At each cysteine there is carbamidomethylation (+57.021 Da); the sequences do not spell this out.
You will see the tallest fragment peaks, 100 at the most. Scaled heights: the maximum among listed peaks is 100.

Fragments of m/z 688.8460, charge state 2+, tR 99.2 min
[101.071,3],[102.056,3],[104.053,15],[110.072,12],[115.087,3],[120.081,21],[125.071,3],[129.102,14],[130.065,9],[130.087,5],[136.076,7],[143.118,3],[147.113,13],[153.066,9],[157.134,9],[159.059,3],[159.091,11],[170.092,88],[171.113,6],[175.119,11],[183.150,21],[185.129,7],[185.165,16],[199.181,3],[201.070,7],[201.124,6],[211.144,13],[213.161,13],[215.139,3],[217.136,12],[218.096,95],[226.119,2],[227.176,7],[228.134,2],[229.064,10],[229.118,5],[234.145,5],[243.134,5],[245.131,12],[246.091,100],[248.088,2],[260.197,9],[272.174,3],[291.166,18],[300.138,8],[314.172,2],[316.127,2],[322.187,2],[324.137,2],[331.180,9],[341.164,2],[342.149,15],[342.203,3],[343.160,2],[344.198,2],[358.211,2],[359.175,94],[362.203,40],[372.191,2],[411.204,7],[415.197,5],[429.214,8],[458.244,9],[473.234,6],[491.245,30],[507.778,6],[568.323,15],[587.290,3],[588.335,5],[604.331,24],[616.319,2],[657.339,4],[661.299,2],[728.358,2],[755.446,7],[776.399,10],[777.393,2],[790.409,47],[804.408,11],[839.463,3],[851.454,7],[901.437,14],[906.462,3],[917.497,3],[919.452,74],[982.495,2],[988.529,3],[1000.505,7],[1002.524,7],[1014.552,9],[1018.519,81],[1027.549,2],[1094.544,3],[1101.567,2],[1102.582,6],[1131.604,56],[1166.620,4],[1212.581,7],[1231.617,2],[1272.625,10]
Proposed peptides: {"NMLVEWLEAGSK": "99%"}
Mods: none; Formula: C61H97N15O19S; Matched intensity: 69%; Backbone bonds with an ion: 10 of 11; Residues the ladder does not order: N1-M2
Fragment assignments: 147.113 is y_1+, 234.145 is y_2+, 291.166 is y_3+, 362.203 is y_4+, 491.245 is y_5+, 604.331 is y_6+, 790.409 is y_7+, 919.452 is y_8+, 1018.519 is y_9+, 1131.604 is y_10+, 246.091 is b_2+, 359.175 is b_3+, 458.244 is b_4+, 587.290 is b_5+, 129.102 is y_1-H2O+, 130.087 is y_1-NH3+, 473.234 is y_5-H2O+, 901.437 is y_8-H2O+, 1000.505 is y_9-H2O+, 229.064 is b_2-NH3+, 341.164 is b_3-H2O+, 342.149 is b_3-NH3+, 1212.581 is b_11-H2O+, 218.096 is a_2+, 331.180 is a_3+, 185.165 is internal-LV-CO, 201.124 is internal-VE-CO, 213.161 is internal-LV, 215.139 is internal-LE-CO, 217.136 is internal-ML-CO, 229.118 is internal-VE, 243.134 is internal-LE, 245.131 is internal-ML, 314.172 is internal-LEA, 316.127 is internal-EW, 342.203 is internal-LVE, 344.198 is internal-MLV, 411.204 is internal-EWL-H2O, 415.197 is internal-VEW, 429.214 is internal-EWL, 102.056 is imm. E, 104.053 is imm. M, 159.091 is imm. W

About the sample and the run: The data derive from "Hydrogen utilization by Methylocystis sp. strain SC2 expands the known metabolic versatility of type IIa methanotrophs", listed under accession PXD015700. The sample derives from Methylocystis hydrogenophila. Recorded for this sample: strain: SC2; material: cells. The protease used was trypsin. MS/MS acquired on Q Exactive.